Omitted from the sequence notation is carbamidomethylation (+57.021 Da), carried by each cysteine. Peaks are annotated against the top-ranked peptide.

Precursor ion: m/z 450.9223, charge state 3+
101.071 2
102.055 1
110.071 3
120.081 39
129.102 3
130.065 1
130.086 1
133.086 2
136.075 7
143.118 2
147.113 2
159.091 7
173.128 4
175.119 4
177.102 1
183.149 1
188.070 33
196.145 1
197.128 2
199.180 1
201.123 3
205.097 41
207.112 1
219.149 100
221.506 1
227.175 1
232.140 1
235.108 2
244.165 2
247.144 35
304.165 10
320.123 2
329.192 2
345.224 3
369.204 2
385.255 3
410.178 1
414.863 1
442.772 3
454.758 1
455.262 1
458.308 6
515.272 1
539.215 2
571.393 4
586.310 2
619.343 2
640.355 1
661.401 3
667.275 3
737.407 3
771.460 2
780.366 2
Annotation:
y1: 175.119
y2: 232.140
y3: 345.224
y4: 458.308
y5: 571.393
b4: 410.178
b5: 539.215
b6: 667.275
b7: 780.366
Imm-Q: 101.071
Imm-E: 102.055
Imm-H: 110.071
Likeliest peptide: HNSAEQLLLLGR - 0.90
Elemental formula: C58H99N19O18
Theoretical neutral mass: 1349.7415 Da
Share of listed intensity explained: 9%
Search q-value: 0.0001

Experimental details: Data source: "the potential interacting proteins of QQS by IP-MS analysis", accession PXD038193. The biological material was derived from Arabidopsis thaliana. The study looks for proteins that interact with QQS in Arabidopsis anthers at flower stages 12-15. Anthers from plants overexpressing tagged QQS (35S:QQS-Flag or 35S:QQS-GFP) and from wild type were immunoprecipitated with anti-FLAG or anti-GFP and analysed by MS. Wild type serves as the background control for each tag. Proteolytic enzyme: trypsin. Instrument: LTQ (fragmentation by HCD).